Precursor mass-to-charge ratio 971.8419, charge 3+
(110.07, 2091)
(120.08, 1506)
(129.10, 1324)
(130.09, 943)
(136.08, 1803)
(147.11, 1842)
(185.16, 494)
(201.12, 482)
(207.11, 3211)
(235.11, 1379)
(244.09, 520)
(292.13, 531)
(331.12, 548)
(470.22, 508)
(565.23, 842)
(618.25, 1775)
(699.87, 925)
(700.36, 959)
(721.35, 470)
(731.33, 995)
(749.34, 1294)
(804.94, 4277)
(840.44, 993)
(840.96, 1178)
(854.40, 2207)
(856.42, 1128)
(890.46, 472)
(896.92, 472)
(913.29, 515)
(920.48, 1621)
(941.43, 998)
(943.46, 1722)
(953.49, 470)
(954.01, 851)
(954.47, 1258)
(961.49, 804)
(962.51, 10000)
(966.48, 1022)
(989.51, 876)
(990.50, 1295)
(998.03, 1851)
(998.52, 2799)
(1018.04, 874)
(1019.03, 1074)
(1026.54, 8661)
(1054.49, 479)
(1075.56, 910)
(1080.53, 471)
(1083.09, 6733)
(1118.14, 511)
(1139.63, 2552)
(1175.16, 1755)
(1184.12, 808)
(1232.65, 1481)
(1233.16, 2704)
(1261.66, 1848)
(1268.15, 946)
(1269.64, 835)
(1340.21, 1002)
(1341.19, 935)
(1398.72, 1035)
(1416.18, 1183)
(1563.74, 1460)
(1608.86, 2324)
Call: SFGSADALLGAPFAPLHGGGSLHYSLSRK
P(correct): 99%
Next best: nothing close
Formula: C132H201N37O38; Monoisotopic mass: 2912.4933 Da; Precursor error: +3.6 ppm; Explained intensity: 73%; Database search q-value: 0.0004; Protein: Neurofilament heavy polypeptide (Nefh, P19246); Precursor neutral mass: 2912.504 Da; Peptide ends: one end was not made by the enzyme; Order not fixed by the main ion series: S1-F2, S4-A5, P12-F13, P15-L16, G18-R28
Peak assignments:
ion	m/z
immonium H	110.07
immonium F	120.08
y1-H2O	129.10
y1-NH3	130.09
immonium Y	136.08
y1	147.11
SL internal	201.12
a2	207.11
b2	235.11
b3	292.13
GSAD internal	331.12
b6	565.23
b7-H2O	618.25
y13^2	699.87
y13^2+i	700.36
a8	721.35
b8-H2O	731.33
b8	749.34
y15^2	804.94
y16^2	840.44
y18-NH3^2	954.01
y18^2	962.51
y19-NH3^2	989.51
b11	990.50
y19^2	998.03
y19^2+i	998.52
y20-NH3^2	1018.04
y20^2	1026.54
y21^2	1083.09
y22^2	1139.63
y23^2	1175.16
y24^2	1232.65
y12	1261.66
y27^2	1340.21
y13	1398.72
y15	1608.86

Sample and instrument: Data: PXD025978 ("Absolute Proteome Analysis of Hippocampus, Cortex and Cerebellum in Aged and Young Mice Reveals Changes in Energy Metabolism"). Sample origin: Mus musculus. Digestion enzyme: trypsin. The spectra come from Q Exactive HF, and fragmentation was by HCD.